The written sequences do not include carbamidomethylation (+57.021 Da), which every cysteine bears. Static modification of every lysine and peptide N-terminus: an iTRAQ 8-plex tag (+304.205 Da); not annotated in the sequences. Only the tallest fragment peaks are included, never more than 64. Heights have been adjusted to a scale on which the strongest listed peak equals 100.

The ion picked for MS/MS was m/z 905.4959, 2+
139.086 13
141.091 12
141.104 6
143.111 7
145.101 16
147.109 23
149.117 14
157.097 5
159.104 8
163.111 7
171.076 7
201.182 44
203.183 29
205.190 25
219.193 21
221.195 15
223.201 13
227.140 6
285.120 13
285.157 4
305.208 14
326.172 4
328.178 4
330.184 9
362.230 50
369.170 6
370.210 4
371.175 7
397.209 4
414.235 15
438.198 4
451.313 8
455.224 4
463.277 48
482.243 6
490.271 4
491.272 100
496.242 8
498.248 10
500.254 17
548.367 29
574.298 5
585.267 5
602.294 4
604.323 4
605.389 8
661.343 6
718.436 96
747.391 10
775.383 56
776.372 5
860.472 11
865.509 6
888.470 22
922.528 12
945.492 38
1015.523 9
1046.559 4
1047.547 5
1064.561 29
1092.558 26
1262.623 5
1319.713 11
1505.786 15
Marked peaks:
171.076 P[Oxidation]G internal
285.120 P[Oxidation]GN internal
285.157 GNI internal
362.230 b1
451.313 y1
455.224 P[Oxidation]GNIG internal
463.277 a2
491.272 b2
548.367 y2
602.294 P[Oxidation]GNIGF internal
604.323 b3
605.389 y3
661.343 b4
718.436 y4
747.391 a5
775.383 b5
860.472 a6
865.509 y5
888.470 b6
922.528 y6
945.492 b7
1064.561 a8
1092.558 b8
1262.623 b10
1319.713 y10
Top candidate: GEP[Oxidation]GNIGFP[Oxidation]GPK (good, 90%)
Cleavages seen: 11 of 11; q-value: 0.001; Measured neutral mass: 1808.977 Da

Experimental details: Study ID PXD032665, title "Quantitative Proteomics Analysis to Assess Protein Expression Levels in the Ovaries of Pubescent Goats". Source species: Capra hircus. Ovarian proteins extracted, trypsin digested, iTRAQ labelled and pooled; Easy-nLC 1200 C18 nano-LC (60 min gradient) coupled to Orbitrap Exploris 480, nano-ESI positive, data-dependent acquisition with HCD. Sample conditions: strain: Anhui white goat; material: ovary; itraq mix: prepubertal and pubertal ovaries. The proteins were cleaved with trypsin.